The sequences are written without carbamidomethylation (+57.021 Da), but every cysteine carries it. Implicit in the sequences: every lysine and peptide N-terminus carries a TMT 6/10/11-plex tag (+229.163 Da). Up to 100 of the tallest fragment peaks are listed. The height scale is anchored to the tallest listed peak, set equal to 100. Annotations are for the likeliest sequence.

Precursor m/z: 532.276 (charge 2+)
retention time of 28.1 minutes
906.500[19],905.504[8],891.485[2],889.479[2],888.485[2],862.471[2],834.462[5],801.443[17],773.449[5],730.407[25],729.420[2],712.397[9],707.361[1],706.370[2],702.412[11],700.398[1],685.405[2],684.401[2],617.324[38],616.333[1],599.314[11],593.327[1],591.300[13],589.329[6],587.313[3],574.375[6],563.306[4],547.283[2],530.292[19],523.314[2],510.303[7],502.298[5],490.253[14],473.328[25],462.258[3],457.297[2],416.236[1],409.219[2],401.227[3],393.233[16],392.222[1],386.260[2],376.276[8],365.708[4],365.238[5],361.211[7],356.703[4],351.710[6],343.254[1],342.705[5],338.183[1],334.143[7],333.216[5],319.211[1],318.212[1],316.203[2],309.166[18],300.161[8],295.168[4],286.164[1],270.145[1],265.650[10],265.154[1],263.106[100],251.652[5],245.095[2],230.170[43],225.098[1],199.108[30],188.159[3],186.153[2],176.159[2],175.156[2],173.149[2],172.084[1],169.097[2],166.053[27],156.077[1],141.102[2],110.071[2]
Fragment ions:
  166.053 y1 +M(ox)
  263.106 y2 +P
  334.143 y3 +A
  393.233 b1 +Y
  530.292 b2 +H
  617.324 b3 +S
  730.407 b4 +L
  365.708 b4^2+
  801.443 b5 +A
  401.227 b5^2+
  199.108 y2-CH4SO
  245.095 y2-H2O
  270.145 y3-CH4SO
  599.314 b3-H2O
  712.397 b4-H2O
  356.703 b4-H2O^2+
  392.222 b5-H2O^2+
  365.238 a1
  502.298 a2
  589.329 a3
  702.412 a4
  773.449 a5
  141.102 internal AP-CO
  169.097 internal AP
  225.098 internal HS
  338.183 internal HSL
  409.219 internal HSLA
  110.071 imm. H
  230.170 cleaved tag
Possible peptides:
  YHSLAPM(ox) (99%)
PTMs: oxidation on M7; Elemental formula: C45[13C]4H75N10[15N]O13S; Intensity explained: 63%; Bonds covered: 6 of 6; Observed mass: 1062.537 Da; Cleavage: one end was not made by the enzyme; Residues the ladder does not order: none

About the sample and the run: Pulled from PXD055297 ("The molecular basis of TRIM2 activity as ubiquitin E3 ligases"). The study's record names Homo sapiens and Mus musculus. Conditions of this sample: method: TMT isobaric labelling, high pH reversed-phase fractionation, nanoLC-MS/MS DDA; fraction: fraction 11. The peptides result from digestion with trypsin. Fragmented using HCD.